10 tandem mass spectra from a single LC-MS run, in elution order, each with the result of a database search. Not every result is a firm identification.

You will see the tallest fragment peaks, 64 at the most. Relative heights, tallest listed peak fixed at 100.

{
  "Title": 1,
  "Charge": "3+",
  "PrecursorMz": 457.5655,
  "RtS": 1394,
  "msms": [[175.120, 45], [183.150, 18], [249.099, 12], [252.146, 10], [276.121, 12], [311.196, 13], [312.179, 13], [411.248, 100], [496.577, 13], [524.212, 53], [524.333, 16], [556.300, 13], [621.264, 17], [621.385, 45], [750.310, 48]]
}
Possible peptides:
1. GEEHAPEPIVHR	confident, 99%
Modifications: none
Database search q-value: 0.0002
Matched peaks: y1 = 175.120; y5 2+ = 311.196; y2 = 312.179; y3 = 411.248; b5 = 524.212; y4 = 524.333; b6 = 621.264; y5 = 621.385; b7 = 750.310

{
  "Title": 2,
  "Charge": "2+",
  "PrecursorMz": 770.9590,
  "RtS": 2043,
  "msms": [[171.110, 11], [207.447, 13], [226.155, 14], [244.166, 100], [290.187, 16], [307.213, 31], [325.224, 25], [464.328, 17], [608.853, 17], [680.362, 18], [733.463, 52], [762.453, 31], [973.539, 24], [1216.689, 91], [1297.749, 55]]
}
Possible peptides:
1. KPVPEEKPPVPVPK	probable, 90%
Modifications: none
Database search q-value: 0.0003
Matched peaks: b2 = 226.155; y2 = 244.166; b3-H2O = 307.213; b3 = 325.224; y11 2+ = 608.853; b6 = 680.362; y7 = 733.463; precursor-NH3 2+ = 762.453; y11 = 1216.689; b12 = 1297.749

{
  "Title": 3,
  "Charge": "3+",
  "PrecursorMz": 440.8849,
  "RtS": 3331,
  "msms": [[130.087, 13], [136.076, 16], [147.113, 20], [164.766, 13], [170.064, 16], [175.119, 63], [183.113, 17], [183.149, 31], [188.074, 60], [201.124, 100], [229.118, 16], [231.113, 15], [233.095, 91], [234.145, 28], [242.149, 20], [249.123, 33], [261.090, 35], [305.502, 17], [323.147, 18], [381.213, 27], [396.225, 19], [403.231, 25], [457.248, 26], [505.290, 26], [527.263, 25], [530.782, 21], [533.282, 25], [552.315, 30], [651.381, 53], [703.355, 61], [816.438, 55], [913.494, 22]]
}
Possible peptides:
1. MEFPLNAHFSK	confident, 99%
Modifications: none
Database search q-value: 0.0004
Matched peaks: y1-NH3 = 130.087; y1 = 147.113; a2 = 233.095; y2 = 234.145; b2 = 261.090; NAH internal = 323.147; y3 = 381.213; PLNA internal = 396.225; y8 2+ = 457.248; y9 2+ = 530.782; PLNAH internal = 533.282; y6 = 703.355; y7 = 816.438; y8 = 913.494

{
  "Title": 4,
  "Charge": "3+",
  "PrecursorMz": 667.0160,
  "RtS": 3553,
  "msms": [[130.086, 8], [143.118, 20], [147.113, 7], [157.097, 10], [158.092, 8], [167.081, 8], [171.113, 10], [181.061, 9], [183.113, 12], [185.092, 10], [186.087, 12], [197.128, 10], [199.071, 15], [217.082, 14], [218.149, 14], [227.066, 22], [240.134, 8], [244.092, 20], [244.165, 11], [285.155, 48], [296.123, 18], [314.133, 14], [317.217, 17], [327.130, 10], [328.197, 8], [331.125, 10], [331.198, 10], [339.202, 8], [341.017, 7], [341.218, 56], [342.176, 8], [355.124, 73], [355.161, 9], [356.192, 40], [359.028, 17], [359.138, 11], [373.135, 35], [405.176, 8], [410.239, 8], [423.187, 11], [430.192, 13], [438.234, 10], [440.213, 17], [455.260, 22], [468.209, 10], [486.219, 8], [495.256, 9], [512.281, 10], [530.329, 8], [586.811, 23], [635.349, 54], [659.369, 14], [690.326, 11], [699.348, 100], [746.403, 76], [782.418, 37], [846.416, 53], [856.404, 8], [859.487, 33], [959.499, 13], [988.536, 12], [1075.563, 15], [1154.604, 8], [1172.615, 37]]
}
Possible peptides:
1. AVNAVGVSEPSEISENVVAK	confident, 99%
Modifications: none
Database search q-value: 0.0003
Matched peaks: y1-NH3 = 130.086; a2 = 143.118; y1 = 147.113; b2 = 171.113; y2 = 218.149; b3 = 285.155; SEP-H2O internal = 296.123; SEP internal = 314.133; y3 = 317.217; a4 = 328.197; SEN internal = 331.125; NAVG internal = 342.176; b4 = 356.192; SENV internal = 430.192; b5-NH3 = 438.234; b5 = 455.260; b6-NH3 = 495.256; b6 = 512.281; y5 = 530.329; y11 2+ = 586.811; y6 = 659.369; y7 = 746.403; y8 = 859.487; y9 = 988.536; y10 = 1075.563; y11-H2O = 1154.604; y11 = 1172.615
Probably mixed in: EDQIFPM(ox)NPPK (2+), giving y2 = 244.165; y3 = 341.218; b3 = 373.135; b4 = 486.219; y6 = 699.348; y7 = 846.416; y8 = 959.499

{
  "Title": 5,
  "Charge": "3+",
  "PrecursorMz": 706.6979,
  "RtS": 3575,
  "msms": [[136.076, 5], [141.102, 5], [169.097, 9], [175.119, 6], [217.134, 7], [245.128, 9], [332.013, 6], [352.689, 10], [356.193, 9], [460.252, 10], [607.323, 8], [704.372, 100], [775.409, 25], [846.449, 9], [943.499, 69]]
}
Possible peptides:
1. TAKPFLGSMNQPAAPFSPTR	probable, 90%
Modifications: none
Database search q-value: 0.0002
Matched peaks: PA-CO internal = 141.102; PA internal = 169.097; y1 = 175.119; PF-CO internal = 217.134; PF internal = 245.128; y6 2+ = 352.689; y3-NH3 = 356.193; y4 = 460.252; y5 = 607.323; y6 = 704.372; y7 = 775.409; y8 = 846.449; y9 = 943.499

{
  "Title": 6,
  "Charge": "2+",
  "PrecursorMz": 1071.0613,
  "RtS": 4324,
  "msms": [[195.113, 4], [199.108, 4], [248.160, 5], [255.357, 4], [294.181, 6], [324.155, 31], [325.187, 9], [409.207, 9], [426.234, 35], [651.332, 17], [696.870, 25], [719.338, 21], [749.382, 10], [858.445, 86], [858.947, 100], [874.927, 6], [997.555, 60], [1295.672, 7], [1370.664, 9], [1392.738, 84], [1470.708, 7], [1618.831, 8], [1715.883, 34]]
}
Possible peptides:
1. TPLNPPEPPSNPPEVLDVTK	probable, 90%
Modifications: none
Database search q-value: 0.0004
Matched peaks: PP internal = 195.113; b2 = 199.108; y2 = 248.160; b3-H2O = 294.181; PPE internal = 324.155; PLN internal = 325.187; b4-NH3 = 409.207; b4 = 426.234; PPEVLD internal = 651.332; y13 2+ = 696.870; b7 = 749.382; y16 2+ = 858.445; y16 2+ 13C = 858.947; y9 = 997.555; y12 = 1295.672; y13 = 1392.738; y15 = 1618.831; y16 = 1715.883

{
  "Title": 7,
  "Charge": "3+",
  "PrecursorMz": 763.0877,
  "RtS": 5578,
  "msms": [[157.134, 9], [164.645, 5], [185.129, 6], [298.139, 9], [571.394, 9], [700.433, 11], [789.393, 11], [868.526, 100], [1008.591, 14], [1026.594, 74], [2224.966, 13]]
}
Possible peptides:
1. ALIGMTAGATGAFVGTPAEVALIR	possible, 60%
Matched peaks: a2 = 157.134; b2 = 185.129; PAE internal = 298.139; y5 = 571.394; y6 = 700.433; y8 = 868.526; y10-H2O = 1008.591; y10 = 1026.594

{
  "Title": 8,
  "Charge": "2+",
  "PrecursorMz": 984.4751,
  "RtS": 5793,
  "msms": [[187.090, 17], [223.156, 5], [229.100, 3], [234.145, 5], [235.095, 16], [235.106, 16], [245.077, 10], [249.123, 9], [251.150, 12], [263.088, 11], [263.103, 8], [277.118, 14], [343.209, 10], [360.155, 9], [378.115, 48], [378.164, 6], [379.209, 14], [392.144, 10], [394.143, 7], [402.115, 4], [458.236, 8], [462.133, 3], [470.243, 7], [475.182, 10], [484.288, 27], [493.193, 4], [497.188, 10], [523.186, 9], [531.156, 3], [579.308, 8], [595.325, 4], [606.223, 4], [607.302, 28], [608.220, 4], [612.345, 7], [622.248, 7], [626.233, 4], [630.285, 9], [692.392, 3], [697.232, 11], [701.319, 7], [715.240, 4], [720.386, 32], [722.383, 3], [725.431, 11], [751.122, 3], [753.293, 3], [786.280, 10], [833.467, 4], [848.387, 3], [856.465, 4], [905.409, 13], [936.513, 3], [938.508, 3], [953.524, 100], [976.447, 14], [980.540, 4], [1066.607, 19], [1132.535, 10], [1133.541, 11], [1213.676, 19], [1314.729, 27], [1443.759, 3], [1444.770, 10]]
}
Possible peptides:
1. MMDFETFLPMLQHISK	confident, 99%
Modifications: none
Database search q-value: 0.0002
Matched peaks: HI-CO internal = 223.156; PM internal = 229.100; y2 = 234.145; a2 = 235.095; DF-CO internal = 235.106; b2-H2O = 245.077; TF internal = 249.123; HI internal = 251.150; b2 = 263.088; DF internal = 263.103; FE internal = 277.118; FET-H2O internal = 360.155; b3 = 378.115; FET internal = 378.164; LQH internal = 379.209; DFE internal = 392.144; MDF internal = 394.143; PMLQ internal = 470.243; y4 = 484.288; DFET internal = 493.193; MDFE internal = 523.186; y5-NH3 = 595.325; PMLQH internal = 607.302; y5 = 612.345; PMLQHI internal = 720.386; y12 2+ = 722.383; y6 = 725.431; y7 = 856.465; y8 = 953.524; y9 = 1066.607; y10 = 1213.676; y11 = 1314.729; y12 = 1443.759

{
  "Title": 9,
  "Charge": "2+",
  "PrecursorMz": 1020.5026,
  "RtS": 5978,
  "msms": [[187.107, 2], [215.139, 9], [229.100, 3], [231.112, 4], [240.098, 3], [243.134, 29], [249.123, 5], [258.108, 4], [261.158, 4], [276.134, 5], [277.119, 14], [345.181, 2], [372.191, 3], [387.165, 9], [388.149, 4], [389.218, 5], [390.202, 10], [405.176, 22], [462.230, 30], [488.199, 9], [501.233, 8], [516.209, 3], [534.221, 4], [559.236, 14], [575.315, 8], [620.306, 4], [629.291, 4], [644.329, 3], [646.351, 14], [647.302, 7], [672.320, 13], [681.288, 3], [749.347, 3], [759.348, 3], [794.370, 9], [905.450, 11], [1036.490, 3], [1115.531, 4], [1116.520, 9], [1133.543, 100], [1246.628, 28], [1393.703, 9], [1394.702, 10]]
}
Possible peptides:
1. IEFEQFLPMMQAISNNK	confident, 99%
Modifications: none
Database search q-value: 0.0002
Matched peaks: a2 = 215.139; PM internal = 229.100; EQ-H2O internal = 240.098; b2 = 243.134; EF-CO internal = 249.123; EQ internal = 258.108; y2 = 261.158; QF internal = 276.134; EF internal = 277.119; b3-H2O = 372.191; FEQ-H2O internal = 387.165; QFL internal = 389.218; b3 = 390.202; FEQ internal = 405.176; y4 = 462.230; PMMQ internal = 488.199; b4-H2O = 501.233; EFEQ internal = 534.221; PMMQA internal = 559.236; y5 = 575.315; b5-H2O = 629.291; y6 = 646.351; b5 = 647.302; PMMQAI internal = 672.320; b6 = 794.370; y8 = 905.450; y9 = 1036.490; y10-H2O = 1115.531; y10-NH3 = 1116.520; y10 = 1133.543; y11 = 1246.628; y12 = 1393.703; y12 13C = 1394.702

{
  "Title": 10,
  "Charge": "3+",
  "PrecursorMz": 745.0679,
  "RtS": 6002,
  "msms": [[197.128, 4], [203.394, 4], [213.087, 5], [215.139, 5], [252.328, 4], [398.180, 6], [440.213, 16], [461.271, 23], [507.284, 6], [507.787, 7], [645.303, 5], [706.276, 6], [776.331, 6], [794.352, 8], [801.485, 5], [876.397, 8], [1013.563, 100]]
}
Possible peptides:
1. MSFSNGVAVLTIPDVQISLGGK	possible, 60%
Matched peaks: LT-H2O internal = 197.128; PD internal = 213.087; LT internal = 215.139; PDVQ internal = 440.213; y5 = 461.271; y10 2+ = 507.284; y10 2+ 13C = 507.787; b8-H2O = 776.331; b8 = 794.352; y8 = 801.485; b9-NH3 = 876.397; y10 = 1013.563

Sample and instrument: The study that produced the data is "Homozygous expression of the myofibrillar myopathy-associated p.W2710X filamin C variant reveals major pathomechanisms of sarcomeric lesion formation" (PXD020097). This one is from Mus musculus. Laser microdissection of type I and II soleus fiber sarcoplasm; formic acid lysis, reduction/alkylation, tryptic digestion; ~200 ng peptides on UltiMate 3000 nano LC coupled to Q Exactive, label-free DDA; Mascot search, spectral counting. Proteolysis was carried out with trypsin. Analysis was carried out on Q Exactive.